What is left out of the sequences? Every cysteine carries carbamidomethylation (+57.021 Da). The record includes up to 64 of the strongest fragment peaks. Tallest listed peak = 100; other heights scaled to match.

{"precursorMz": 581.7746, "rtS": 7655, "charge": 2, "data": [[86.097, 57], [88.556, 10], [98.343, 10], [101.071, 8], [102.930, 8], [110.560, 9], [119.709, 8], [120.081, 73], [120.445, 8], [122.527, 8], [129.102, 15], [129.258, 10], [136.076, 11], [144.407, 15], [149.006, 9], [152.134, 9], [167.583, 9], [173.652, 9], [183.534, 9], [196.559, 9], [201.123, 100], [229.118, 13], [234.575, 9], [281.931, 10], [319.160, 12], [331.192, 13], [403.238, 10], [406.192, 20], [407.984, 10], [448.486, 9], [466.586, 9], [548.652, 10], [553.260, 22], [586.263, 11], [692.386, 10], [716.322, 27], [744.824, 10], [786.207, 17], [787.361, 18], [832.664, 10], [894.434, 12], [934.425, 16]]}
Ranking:
1) DIFAYFSGDK - 0.99
PTMs: none; Chemical formula: C55H75N11O17; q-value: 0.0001; Measured neutral mass: 1161.535 Da; Order not fixed by the main ion series: D1-I2, G8-K10
Explained peaks: 319.160 y(3) +GDK; 406.192 y(4) +S; 553.260 y(5) +F; 716.322 y(6) +Y; 787.361 y(7) +A; 934.425 y(8) +F; 229.118 b(2) +DI; 129.102 y(1)-H2O; 201.123 a(2); 86.097 immonium L/I; 120.081 immonium F; 136.076 immonium Y

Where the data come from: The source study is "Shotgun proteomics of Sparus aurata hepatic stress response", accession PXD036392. The sample comes from Sparus aurata. Conditions of this sample: material: liver; trial: net handling; time: 45 days. The proteins underwent trypsin digestion. The instrument was Q Exactive.